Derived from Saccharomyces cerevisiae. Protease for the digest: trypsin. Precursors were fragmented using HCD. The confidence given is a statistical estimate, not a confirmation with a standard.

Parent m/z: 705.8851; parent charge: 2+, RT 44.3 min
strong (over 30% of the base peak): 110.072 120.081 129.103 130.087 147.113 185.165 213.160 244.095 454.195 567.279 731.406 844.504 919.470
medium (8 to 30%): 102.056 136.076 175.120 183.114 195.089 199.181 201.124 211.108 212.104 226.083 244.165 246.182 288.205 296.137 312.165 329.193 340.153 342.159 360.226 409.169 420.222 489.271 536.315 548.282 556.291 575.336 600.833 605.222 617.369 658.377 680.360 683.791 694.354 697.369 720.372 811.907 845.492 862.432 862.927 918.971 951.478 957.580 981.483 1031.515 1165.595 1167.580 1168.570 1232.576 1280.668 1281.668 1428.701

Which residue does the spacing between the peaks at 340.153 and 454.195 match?
The gap comes to 114.042. The residue that fits is asparagine (N), residue mass 114.043.

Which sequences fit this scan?
(pyro)-QVENLLNKENVK (0.99)

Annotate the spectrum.
102.06 [imm. E] | 129.10 [y1-H2O] | 130.09 [y1-NH3] | 147.11 [y1] | 183.11 [a2] | 211.11 [b2] | 246.18 [y2] | 340.15 [b3] | 360.23 [y3] | 454.20 [b4] | 489.27 [y4] | 536.32 [y9 2+] | 567.28 [b5] | 600.83 [y10 2+] | 617.37 [y5] | 680.36 [b6] | 697.37 [precursor-NH3 2+] | 731.41 [y6] | 844.50 [y7] | 957.58 [y8] | 1165.60 [b10]